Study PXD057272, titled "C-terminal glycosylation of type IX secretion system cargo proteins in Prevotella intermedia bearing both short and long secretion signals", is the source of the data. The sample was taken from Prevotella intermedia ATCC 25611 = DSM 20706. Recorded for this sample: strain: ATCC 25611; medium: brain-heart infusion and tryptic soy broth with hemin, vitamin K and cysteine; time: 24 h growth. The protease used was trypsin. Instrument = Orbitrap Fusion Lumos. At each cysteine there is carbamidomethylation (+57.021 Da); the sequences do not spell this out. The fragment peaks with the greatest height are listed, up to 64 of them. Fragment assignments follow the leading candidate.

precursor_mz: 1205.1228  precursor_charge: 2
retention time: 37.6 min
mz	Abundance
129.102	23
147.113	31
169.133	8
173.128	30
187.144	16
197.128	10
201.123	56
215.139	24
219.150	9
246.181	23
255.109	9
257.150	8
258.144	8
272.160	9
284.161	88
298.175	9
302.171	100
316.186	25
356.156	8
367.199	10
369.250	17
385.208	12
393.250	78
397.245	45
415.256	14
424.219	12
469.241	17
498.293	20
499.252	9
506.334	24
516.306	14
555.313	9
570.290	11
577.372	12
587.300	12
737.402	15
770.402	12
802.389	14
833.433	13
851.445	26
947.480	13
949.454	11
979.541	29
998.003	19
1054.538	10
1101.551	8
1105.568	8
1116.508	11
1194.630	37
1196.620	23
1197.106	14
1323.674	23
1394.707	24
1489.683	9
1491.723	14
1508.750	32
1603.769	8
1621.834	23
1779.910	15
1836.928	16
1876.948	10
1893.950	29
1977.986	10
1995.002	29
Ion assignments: y1-H2O = 129.102, y1 = 147.113, a2 = 173.128, int. LT-CO = 187.144, int. LT-H2O = 197.128, b2 = 201.123, int. LT = 215.139, y2 = 246.181, int. ITG = 272.160, b3-H2O = 284.161, int. TIT-H2O = 298.175, b3 = 302.171, int. TIT = 316.186, y3 = 393.250, b4-H2O = 397.245, b4 = 415.256, b5-H2O = 498.293, y4 = 506.334, b5 = 516.306, b6-H2O = 555.313, y5 = 577.372, y6 = 737.402, b9-H2O = 770.402, y7 = 851.445, y18(2+) = 947.480, y8 = 979.541, y19(2+) = 998.003, y20(2+) = 1054.538, y10 = 1194.630, parent-NH3(2+) = 1196.620, y11 = 1323.674, y12 = 1394.707, y13-NH3 = 1491.723, y13 = 1508.750, y14 = 1621.834, y16 = 1779.910, y17 = 1836.928, y18 = 1893.950, y19-NH3 = 1977.986, y19 = 1995.002
Plausible peptides:
* SLTITGGGTLNAESQKNCAIFVK: firm, 99%
Modifications: only the fixed ones
Chemical formula: C103H173N29O35S
Precursor error: -2.5 ppm
Matched intensity: 81%
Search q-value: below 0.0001
Order not fixed by the main ion series: S1-L2, G8-T9, S14-Q15